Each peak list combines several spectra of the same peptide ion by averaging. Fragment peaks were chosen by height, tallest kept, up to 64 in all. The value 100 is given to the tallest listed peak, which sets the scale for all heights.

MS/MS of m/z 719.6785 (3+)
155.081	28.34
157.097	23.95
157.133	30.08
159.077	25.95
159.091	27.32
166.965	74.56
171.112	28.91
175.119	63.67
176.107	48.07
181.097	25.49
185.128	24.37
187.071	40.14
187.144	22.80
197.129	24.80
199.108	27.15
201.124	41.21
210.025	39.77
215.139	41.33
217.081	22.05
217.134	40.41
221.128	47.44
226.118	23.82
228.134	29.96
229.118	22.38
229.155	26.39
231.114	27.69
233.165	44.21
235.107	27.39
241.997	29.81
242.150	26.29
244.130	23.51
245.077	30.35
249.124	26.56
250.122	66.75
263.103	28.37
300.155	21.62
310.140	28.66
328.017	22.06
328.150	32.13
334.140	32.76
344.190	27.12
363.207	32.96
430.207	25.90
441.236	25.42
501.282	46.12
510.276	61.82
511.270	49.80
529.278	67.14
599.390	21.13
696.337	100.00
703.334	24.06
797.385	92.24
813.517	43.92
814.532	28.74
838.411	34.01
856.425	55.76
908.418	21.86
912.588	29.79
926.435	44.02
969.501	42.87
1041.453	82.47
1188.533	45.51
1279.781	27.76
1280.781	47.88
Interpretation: VGAGPFPTELFDETGEFLCK, 99%
PTMs: none | Share of listed intensity explained: 44% | Bonds covered: 12 of 19 | From protein: Adenylosuccinate synthetase (purA, P0A7D4) | Protein's organism: Escherichia coli | Order not fixed by the main ion series: V1-G2, G4-F6, P7-E9, G15-E16, C19-K20
Annotation: {"157.097": "b2", "226.118": "int(AGP)", "228.134": "b3", "250.122": "y2", "310.140": "int(PTE-H2O)", "328.150": "int(PTE)", "334.140": "int(GEF)", "363.207": "y3", "441.236": "int(PTEL)", "501.282": "a6", "510.276": "y4", "511.270": "b6-H2O", "529.278": "b6", "696.337": "y6", "703.334": "int(PTELFD)", "797.385": "y7", "838.411": "b9-H2O", "856.425": "b9", "908.418": "y8-H2O", "926.435": "y8", "969.501": "b10", "1041.453": "y9", "1188.533": "y10"}

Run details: Organism of origin: Escherichia coli. Frag. method: HCD.